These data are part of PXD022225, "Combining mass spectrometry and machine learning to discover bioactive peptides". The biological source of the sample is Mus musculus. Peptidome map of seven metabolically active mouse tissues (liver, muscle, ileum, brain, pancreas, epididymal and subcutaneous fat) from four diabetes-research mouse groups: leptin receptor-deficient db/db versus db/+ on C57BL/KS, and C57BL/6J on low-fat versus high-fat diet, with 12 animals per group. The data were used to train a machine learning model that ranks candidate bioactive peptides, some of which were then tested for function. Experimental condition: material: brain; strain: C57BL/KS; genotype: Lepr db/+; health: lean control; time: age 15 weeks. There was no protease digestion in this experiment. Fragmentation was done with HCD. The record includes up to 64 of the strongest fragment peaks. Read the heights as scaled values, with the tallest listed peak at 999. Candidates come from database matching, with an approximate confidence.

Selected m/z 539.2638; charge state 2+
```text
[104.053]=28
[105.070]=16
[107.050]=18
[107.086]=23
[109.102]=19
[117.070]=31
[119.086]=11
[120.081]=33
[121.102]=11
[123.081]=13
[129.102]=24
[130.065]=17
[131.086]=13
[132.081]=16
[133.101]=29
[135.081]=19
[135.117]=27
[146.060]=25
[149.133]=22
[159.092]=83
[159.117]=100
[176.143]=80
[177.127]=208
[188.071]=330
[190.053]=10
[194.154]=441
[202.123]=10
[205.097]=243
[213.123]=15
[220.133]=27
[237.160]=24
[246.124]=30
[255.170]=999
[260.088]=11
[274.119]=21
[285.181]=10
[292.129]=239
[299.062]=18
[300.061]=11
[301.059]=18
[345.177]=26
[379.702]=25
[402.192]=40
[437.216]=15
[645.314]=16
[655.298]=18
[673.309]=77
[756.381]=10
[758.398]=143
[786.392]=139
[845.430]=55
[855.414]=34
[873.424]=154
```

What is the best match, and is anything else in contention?
  MNRPSSISW (confidence 99%)

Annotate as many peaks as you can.
205.097 = y1, 292.129 = y2, 402.192 = b3, 673.309 = b6, 786.392 = b7, 873.424 = b8, 437.216 = b8^2, 274.119 = y2-18, 655.298 = b6-18, 855.414 = b8-18, 645.314 = a6, 758.398 = a7, 845.430 = a8, 104.053 = M immonium, 159.092 = W immonium

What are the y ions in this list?
y1 and y2.

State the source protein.
Phosphatidylethanolamine-binding protein 1 (Pebp1, P70296), residues 47 to 55.

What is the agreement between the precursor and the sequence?
Using the theoretical m/z of 539.2609, one obtains an error of +5.3 ppm.